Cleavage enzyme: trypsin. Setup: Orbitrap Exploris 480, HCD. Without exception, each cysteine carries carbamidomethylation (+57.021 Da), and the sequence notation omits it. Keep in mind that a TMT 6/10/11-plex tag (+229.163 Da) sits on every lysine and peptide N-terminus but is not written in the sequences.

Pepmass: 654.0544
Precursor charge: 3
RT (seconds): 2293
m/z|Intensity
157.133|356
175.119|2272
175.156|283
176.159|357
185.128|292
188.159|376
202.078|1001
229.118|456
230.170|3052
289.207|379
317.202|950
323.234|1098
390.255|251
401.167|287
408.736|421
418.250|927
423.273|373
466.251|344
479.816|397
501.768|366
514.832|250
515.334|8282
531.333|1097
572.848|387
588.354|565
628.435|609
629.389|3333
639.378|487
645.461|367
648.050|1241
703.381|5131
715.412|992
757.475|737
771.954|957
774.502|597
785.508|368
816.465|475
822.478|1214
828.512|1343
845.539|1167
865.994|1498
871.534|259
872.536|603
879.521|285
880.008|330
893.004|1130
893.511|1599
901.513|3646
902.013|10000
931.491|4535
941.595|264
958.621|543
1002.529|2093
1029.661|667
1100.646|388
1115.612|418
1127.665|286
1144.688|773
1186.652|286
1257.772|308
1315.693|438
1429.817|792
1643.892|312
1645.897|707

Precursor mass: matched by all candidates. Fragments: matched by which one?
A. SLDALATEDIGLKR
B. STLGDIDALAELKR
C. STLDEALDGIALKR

STLGDIDALAELKR, choice B. A count of matched b and y ions gives 8 for A, 29 for B and 12 for C.

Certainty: almost certain, 99%
Matched peaks:
ion	m/z
y1	175.12
y3	645.46
y3(2+)	323.23
y4	774.50
y5	845.54
y5(2+)	423.27
y6	958.62
y6(2+)	479.82
y7	1029.66
y7(2+)	515.33
y8	1144.69
y8(2+)	572.85
y9	1257.77
y9(2+)	629.39
y11	1429.82
y11(2+)	715.41
y12(2+)	771.95
y13(2+)	822.48
b1	317.20
b2	418.25
b3	531.33
b4	588.35
b5	703.38
b6	816.47
b7	931.49
b8	1002.53
b9	1115.61
b10	1186.65
b11	1315.69
y3-NH3	628.44
y4-NH3	757.48
y5-NH3	828.51
y6-NH3	941.60
y8-NH3	1127.67
a1	289.21
a2	390.26
prec-H2O(3+)	648.05
int(AL-CO)	157.13
int(AL)	185.13
int(DI)	229.12
int(GDID)	401.17
whole tag	230.17